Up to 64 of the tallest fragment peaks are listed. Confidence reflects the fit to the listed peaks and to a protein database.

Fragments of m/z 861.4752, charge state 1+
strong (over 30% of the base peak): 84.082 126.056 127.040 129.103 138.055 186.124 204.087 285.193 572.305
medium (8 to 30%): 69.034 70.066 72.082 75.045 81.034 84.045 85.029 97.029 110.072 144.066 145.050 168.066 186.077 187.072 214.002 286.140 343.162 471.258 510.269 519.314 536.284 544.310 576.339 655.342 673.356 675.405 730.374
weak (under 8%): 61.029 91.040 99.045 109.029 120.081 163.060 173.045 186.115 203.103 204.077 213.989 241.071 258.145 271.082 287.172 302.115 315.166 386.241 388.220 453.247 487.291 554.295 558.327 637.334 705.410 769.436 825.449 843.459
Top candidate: GEVGKTTGI - 99%
PTMs: none | Calculated mass: 860.4603 Da | Error: +8.8 ppm | Explained intensity: 31% | Cleavages seen: 7 of 8 | Protein's organism: Homo sapiens | Precursor neutral mass: 860.468 Da | Residues the ladder does not order: G1-E2
Fragment annotation:
72.08,Imm-V
84.05,Imm-E-H2O
84.08,Imm-K-NH3
187.07,b2
258.15,a3
285.19,internal VGK
286.14,b3
287.17,internal GKT
315.17,a4
343.16,b4
386.24,internal VGKT
388.22,internal GKTT
453.25,b5-H2O
471.26,b5
519.31,y5
544.31,a6
554.30,b6-H2O
558.33,y6-H2O
572.31,b6
576.34,y6
655.34,b7-H2O
673.36,b7
675.41,y7
730.37,b8
843.46,p-H2O

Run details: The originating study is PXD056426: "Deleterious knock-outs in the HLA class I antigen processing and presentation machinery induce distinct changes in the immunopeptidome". The sample material stems from Homo sapiens. Sample conditions: strain: HAP1; material: cultured cells; extract: HLA class I immunopeptides (W6/32 immunoprecipitation). Protease: none. How were the spectra acquired? On Q Exactive HF, using HCD.